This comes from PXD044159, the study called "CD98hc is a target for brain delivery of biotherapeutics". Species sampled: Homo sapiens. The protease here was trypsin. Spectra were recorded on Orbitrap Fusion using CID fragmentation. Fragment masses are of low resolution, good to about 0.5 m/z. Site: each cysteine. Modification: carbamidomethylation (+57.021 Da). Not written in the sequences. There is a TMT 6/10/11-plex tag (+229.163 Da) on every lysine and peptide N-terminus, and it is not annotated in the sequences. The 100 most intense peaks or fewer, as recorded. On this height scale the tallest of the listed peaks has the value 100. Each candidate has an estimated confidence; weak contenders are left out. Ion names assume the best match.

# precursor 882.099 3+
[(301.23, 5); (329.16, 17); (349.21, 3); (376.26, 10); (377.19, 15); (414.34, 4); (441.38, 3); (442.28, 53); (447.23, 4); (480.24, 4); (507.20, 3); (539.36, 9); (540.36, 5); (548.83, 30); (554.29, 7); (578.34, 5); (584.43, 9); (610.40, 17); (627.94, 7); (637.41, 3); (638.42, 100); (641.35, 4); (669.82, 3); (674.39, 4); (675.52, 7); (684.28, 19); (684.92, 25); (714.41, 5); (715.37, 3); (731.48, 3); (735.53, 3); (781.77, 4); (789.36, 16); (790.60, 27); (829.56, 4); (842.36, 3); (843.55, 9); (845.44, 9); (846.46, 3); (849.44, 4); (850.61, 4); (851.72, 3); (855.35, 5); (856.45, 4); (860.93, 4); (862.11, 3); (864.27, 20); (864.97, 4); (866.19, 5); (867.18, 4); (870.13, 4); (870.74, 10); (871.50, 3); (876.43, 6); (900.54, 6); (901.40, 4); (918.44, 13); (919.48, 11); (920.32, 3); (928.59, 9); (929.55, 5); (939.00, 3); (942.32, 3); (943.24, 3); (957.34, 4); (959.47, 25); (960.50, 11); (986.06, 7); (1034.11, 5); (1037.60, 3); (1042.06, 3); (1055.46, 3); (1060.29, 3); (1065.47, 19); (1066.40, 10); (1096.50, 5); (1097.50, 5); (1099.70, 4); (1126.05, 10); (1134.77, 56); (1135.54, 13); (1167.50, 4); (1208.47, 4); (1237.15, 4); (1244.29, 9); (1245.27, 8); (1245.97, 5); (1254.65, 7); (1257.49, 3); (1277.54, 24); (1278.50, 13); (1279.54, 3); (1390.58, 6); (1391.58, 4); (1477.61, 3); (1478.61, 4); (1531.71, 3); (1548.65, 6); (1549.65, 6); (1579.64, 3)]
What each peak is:
y_1 +K: 376.26
y_2 +A: 447.23
y_4 +HM[Oxidation]: 731.48
y_5 +N: 845.44
y_6 +N: 959.47
y_6^2: 480.24
y_7 +H: 1096.50
y_7^2: 548.83
y_8 +A: 1167.50
y_8^2: 584.43
y_9 +S: 1254.65
y_9^2: 627.94
y_10^2 +L: 684.28
y_12^2 +PD: 790.60
y_13^2 +F: 864.27
y_14^2 +E: 928.59
y_15^2 +D: 986.06
y_18^2 +PAE: 1134.77
b_1 +F: 377.19
b_4 +PAE: 674.39
b_5 +D: 789.36
b_6 +E: 918.44
b_7 +F: 1065.47
b_9 +PD: 1277.54
b_10 +L: 1390.58
b_11 +S: 1477.61
b_12 +A: 1548.65
b_13^2 +H: 843.55
a_1: 349.21
y_5+i: 846.46
y_6+i: 960.50
b_7+i: 1066.40
b_9+i: 1278.50
b_10+i: 1391.58
b_12+i: 1549.65
Proposed peptide: FPAEDEFPDLSAHNNHM[Oxidation]AK
P(correct): 90%
Not ruled out: FPAEDEFPDLSAHNNH[Oxidation]MAK [5%]
Modified residues: oxidation on M17; Chemical formula: C111[13C]8H176N28[15N]2O36S; Monoisotopic mass: 2643.2793 Da; Cleavages seen: 14 of 18; Species: Homo sapiens